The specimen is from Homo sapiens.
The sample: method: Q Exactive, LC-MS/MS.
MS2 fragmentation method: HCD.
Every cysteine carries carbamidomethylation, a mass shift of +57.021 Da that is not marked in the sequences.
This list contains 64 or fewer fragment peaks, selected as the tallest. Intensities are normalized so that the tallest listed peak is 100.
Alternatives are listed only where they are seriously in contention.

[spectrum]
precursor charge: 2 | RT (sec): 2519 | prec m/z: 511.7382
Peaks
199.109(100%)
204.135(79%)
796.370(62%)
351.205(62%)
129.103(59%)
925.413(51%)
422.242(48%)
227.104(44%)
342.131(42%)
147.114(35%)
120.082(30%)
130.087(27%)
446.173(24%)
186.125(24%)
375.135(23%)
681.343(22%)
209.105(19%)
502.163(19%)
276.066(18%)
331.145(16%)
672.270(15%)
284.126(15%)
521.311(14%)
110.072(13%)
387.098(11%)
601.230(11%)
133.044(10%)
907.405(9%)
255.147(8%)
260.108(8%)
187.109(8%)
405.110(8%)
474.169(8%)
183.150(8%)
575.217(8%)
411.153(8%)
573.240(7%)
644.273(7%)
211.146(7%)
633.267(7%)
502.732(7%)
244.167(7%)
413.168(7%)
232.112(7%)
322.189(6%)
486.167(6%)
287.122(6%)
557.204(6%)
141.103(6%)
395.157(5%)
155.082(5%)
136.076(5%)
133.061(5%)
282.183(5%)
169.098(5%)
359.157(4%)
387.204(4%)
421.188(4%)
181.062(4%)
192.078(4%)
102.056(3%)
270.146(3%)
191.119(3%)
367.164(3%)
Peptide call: PEDCVAFGK - 99%
Monoisotopic mass: 1021.4539 Da
Precursor error: +7.8 ppm
Explained intensity: 83%
Protein's organism: Homo sapiens
Ions assigned: immonium E = 102.06, immonium F = 120.08, y1-H2O = 129.10, y1-NH3 = 130.09, immonium C(cam) = 133.04, y1 = 147.11, y2-H2O = 186.13, y2-NH3 = 187.11, a2 = 199.11, y2 = 204.14, b2 = 227.10, internal CV-CO = 232.11, internal CV = 260.11, internal DC = 276.07, internal CVA = 331.15, b3 = 342.13, y3 = 351.21, internal DCV = 375.14, internal EDC-H2O = 387.10, internal EDC = 405.11, y4 = 422.24, internal DCVA = 446.17, a4 = 474.17, b4 = 502.16, precursor-H2O^2 = 502.73, y5 = 521.31, a5 = 573.24, b5 = 601.23, a6 = 644.27, b6 = 672.27, y6 = 681.34, y7 = 796.37, y8-H2O = 907.41, y8 = 925.41